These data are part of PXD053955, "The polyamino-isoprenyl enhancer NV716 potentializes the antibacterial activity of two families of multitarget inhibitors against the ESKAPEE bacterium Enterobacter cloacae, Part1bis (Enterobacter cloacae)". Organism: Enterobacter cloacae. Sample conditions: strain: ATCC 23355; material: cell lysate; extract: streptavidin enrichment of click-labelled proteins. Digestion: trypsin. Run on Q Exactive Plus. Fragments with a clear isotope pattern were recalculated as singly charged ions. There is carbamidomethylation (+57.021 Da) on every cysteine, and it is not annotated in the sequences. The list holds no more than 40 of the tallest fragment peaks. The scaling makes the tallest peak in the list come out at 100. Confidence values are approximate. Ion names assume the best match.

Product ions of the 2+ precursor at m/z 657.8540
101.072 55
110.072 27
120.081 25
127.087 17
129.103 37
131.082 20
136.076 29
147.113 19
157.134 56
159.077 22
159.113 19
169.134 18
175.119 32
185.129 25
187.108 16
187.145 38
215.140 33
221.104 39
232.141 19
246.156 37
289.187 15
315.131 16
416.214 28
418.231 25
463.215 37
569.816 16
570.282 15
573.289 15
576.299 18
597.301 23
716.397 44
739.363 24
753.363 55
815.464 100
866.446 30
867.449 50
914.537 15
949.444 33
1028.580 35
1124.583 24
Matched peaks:
m/z 101.072: Q immonium
m/z 129.103: y1-H2O
m/z 131.082: a2
m/z 147.113: y1
m/z 159.077: b2
m/z 289.187: y3
m/z 418.231: y4
m/z 569.816: y11-H2O 2+
m/z 716.397: y7
m/z 815.464: y8
m/z 914.537: y9
m/z 1028.580: y10
Sequence: SAQNVVNALEAAK (99%)
Chemical formula: C55H95N17O20
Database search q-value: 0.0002
Source protein: DNA ligase (ligA, A0A2T4XX21)
Position in protein: 492-504
Protein's organism: Enterobacter cloacae
Measured neutral mass: 1313.693 Da